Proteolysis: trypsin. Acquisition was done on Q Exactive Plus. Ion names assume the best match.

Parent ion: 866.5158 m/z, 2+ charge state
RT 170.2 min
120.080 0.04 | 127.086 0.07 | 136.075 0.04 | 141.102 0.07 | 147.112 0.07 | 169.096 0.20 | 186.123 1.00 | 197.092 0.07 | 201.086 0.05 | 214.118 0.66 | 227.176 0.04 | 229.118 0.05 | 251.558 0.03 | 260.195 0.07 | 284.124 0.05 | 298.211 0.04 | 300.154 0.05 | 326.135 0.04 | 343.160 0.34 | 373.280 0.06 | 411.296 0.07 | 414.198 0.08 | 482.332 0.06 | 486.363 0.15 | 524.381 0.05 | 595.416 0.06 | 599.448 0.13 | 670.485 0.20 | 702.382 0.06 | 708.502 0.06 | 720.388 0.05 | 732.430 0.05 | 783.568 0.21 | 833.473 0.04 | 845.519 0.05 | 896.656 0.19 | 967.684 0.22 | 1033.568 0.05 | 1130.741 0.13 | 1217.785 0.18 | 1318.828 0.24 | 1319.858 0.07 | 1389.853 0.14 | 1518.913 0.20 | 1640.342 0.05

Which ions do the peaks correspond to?
186.123 a2, 214.118 b2, 343.160 b3, 1318.828 y12, 967.684 y9, 783.568 y7, 1518.913 y14, 670.485 y6, 896.656 y8, 1217.785 y11, 486.363 y4, 1389.853 y13, 1130.741 y10, 599.448 y5, 414.198 b4, 260.195 y2, 411.296 int. LLAL, 147.112 y1, 197.092 b2-NH3, 373.280 y3, 229.118 int. VE, 300.154 int. VEA, 201.086 int. EA, 136.075 immonium Y, 227.176 int. LL, 298.211 int. ALL, 326.135 b3-NH3

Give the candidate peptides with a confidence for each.
NVEATSYALLALLLLK
Confidence: 99%

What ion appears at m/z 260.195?
The identity of the m/z 260.195 peak is y2: the last 2 residues (LK), charge 1+.

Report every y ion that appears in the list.
y1, y2, y3, y4, y5, y6, y7, y8, y9, y10, y11, y12, y13 and y14.